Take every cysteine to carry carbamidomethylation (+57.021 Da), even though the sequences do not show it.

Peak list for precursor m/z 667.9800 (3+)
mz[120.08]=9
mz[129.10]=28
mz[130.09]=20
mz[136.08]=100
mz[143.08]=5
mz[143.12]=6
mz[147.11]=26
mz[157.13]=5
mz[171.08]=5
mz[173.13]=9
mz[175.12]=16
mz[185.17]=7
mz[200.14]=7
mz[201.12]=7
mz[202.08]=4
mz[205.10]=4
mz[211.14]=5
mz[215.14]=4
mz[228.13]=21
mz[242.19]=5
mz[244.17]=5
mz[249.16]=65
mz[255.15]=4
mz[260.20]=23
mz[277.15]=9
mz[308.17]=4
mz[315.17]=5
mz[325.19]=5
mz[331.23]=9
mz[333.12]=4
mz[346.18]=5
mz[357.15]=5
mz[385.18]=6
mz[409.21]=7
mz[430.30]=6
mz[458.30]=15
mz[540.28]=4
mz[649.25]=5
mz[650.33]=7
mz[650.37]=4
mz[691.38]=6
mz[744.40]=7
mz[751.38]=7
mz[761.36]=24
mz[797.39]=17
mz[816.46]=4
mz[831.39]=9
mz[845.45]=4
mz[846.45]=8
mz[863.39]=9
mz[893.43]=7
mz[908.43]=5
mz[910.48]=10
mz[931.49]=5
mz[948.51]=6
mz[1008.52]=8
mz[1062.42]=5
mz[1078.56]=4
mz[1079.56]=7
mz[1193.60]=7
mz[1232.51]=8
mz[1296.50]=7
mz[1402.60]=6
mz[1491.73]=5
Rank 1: YLSM[Oxidation]SYYFDRDDVALK (firm, 99%)
Mods: oxidation on M4
Elemental formula: C91H132N20O29S
Calculated monoisotopic mass: 2000.9190 Da
Explained intensity: 52%
Protein's organism: Homo sapiens
Observed mass: 2000.918 Da
Labelled peaks: F immonium at 120.08, y(1)-H2O at 129.10, y(1)-NH3 at 130.09, Y immonium at 136.08, y(1) at 147.11, LS-CO internal at 173.13, LS internal at 201.12, y(2)-H2O at 242.19, a(2) at 249.16, y(2) at 260.20, b(2) at 277.15, y(3) at 331.23, b(3)-H2O at 346.18, y(4) at 430.30, y(7) at 816.46, y(14)-CH4SO²⁺ at 831.39, y(14)²⁺ at 863.39, y(8) at 931.49, y(9) at 1078.56

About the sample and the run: The material is from Homo sapiens. Recorded for this sample: clinical group: histologically normal; time: fetal; material: liver; extract: basic reversed-phase peptide fractionation; method: basic reversed-phase fractionation, LTQ Orbitrap Elite; fraction: 16. The data were collected using HCD fragmentation.